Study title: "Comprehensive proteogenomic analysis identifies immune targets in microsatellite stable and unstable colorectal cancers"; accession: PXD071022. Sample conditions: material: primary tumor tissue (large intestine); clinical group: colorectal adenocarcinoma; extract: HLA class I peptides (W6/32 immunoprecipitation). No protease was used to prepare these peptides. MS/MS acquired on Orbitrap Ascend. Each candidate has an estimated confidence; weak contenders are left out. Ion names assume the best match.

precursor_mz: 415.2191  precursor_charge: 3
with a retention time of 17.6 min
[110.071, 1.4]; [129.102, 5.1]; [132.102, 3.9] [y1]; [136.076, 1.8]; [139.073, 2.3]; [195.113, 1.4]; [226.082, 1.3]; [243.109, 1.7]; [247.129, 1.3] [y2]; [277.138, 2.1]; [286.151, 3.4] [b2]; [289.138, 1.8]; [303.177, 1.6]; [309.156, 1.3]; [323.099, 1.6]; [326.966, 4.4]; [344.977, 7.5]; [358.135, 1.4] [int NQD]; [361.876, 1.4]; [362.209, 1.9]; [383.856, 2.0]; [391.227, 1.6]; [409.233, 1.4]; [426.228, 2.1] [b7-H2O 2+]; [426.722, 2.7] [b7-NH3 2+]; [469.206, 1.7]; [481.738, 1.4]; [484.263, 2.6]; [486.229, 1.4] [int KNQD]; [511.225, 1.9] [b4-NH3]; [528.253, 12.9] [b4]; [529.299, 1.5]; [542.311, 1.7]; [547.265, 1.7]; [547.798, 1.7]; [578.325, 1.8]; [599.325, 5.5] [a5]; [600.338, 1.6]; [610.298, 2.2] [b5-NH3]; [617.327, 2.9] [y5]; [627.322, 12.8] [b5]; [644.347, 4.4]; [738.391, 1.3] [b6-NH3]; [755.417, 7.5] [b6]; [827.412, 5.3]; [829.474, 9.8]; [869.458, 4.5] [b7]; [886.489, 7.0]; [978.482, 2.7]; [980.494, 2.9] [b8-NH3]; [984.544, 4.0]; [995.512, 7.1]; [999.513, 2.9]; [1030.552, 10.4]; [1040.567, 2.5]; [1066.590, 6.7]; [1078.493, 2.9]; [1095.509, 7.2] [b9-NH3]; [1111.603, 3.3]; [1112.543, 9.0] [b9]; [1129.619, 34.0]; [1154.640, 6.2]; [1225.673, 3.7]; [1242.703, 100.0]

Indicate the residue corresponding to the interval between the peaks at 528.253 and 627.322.
Measured gap 99.069 versus residue mass 99.068: a match to valine (V).

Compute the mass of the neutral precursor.
1242.635 Da = 3 × (m/z − 1.00728).

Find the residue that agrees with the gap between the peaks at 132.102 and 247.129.
It works out to 115.027, which fits aspartate (D) (residue mass 115.027).

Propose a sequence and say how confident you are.
REQNVKNQDL (prob. 99%)

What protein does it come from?
Transport and Golgi organization protein 1 homolog (MIA3, Q5JRA6), residues 1294 to 1303.

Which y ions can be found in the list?
y1, y2 and y5.

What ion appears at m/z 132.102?
Peak at m/z 132.102, assigned y1: the last residue (L), charge 1+.

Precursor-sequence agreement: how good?
The theoretical m/z is 415.2178, which gives an error of +3.1 ppm.